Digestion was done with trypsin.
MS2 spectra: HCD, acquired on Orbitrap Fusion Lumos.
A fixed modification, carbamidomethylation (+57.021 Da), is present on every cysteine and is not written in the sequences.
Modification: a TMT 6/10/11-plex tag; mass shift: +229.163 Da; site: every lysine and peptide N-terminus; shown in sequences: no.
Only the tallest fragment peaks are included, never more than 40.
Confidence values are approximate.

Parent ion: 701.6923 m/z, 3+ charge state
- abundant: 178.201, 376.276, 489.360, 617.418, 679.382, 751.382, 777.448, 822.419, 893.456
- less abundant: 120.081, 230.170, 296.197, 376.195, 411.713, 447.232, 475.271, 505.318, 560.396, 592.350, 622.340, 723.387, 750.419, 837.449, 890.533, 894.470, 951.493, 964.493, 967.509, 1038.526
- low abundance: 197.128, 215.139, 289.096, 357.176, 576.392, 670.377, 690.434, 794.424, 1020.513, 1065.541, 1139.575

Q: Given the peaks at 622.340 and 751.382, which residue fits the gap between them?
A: The step is 129.042; glutamate (E) has residue mass 129.043 and matches it.

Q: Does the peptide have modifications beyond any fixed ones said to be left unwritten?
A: Negative.

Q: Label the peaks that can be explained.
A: 376.276 is y1 | 505.318 is y2 | 592.350 is y3 | 679.382 is y4 | 750.419 is y5 | 837.449 is y6 | 894.470 is y7 | 951.493 is y8 | 1038.526 is y9 | 1139.575 is y10 | 475.271 is b3 | 622.340 is b4 | 751.382 is b5 | 822.419 is b6 | 893.456 is b7 | 964.493 is b8 | 1065.541 is b9 | 1020.513 is y9-H2O | 723.387 is a5 | 794.424 is a6 | 120.081 is immonium F | 230.170 is whole tag

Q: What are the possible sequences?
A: {"GTSFEAAATSGGSASSEK": "almost certain"}

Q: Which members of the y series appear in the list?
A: y1, y2, y3, y4, y5, y6, y7, y8, y9 and y10.

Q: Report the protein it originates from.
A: Electron transfer flavoprotein subunit alpha, mitochondrial (Etfa, Q99LC5), residues 170 to 187.

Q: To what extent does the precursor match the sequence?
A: Error +0.8 ppm vs. calculated m/z 701.6917.